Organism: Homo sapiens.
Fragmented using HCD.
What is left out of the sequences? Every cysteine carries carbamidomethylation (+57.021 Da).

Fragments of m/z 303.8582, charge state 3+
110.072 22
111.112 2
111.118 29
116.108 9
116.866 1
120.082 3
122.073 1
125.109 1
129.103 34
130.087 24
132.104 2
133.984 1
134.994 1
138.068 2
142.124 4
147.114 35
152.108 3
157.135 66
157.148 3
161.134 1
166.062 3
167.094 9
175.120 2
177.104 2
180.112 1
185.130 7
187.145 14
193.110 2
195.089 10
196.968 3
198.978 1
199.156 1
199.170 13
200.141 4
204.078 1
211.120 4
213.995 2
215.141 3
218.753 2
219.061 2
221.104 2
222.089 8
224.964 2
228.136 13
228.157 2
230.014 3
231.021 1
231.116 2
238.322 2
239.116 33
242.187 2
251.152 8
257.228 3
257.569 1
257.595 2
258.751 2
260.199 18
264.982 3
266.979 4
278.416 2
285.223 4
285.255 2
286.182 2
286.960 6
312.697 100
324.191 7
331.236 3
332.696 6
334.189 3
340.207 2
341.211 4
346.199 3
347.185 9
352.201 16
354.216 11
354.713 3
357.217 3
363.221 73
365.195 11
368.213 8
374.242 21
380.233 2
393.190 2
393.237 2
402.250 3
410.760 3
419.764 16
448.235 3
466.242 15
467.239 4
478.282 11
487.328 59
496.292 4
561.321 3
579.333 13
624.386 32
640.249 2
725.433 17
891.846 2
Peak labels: y(5)++ (312.70); y(6)++ (363.22); a(2) (157.14); y(4) (487.33); y(1) (147.11); y(1)-H2O (129.10); internal TH (239.12); y(5) (624.39); y(1)-NH3 (130.09); imm. H (110.07); y(3) (374.24); y(2) (260.20); y(6) (725.43); internal LTH (352.20); y(7)++ (419.76); internal THLN (466.24); internal LT-CO (187.15); internal LN (228.14); y(6)-H2O++ (354.22); internal HLN (365.20); internal HLNL (478.28); internal HL (251.15); b(2) (185.13); internal TH-CO (211.12); internal LN-CO (200.14); internal LTH-H2O (334.19); y(7)-H2O++ (410.76); y(3)-NH3 (357.22); internal LT (215.14); internal TH-H2O (221.10); y(2)-H2O (242.19)
Likeliest peptide: ALTHLNLK
Probability: 99%
Lower-ranked matches: none
PTMs: none
Monoisotopic mass: 908.5444 Da
Share of listed intensity explained: 73%
Bonds covered: 7 of 7
Source protein: Protein scribble homolog (SCRIB, Q14160)
Organism: Homo sapiens
Residues whose order the peaks leave open: none